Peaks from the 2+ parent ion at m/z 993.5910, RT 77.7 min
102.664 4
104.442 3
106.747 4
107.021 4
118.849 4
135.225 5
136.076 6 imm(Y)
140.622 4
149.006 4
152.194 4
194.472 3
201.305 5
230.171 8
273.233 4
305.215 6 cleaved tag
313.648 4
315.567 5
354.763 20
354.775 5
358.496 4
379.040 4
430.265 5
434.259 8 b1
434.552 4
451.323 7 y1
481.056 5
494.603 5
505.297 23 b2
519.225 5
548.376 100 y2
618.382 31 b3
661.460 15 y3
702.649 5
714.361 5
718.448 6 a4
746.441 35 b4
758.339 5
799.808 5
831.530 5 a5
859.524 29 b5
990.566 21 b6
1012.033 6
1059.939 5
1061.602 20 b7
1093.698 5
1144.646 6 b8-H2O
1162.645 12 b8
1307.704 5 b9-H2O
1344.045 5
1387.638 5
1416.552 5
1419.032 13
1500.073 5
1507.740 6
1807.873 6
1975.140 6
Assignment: [TMTpro]-EALQLMATYLPK[TMTpro], probability 0.99
Modifications: a TMTpro tag on the N-terminus and a TMTpro tag on K12 | Formula: C79[13C]14H154N16[15N]4O24S | Theoretical neutral mass: 1985.1517 Da | Explained intensity: 62% | Bond coverage: 11 of 11 | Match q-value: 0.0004 | Source protein: 26S proteasome non-ATPase regulatory subunit 1 (Psmd1, Q3TXS7) | Position in protein: 418-429 | Taxon: Mus musculus | Residues whose order the peaks leave open: none

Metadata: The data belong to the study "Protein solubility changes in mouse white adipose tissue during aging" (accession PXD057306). Sampled organism(s): Mus musculus. Experimental condition: run type: fraction series; material: white adipose tissue; fraction: basic pH reverse phase fraction 12. The protease used was trypsin. Tandem mass spectra were obtained on Q Exactive HF by means of HCD fragmentation.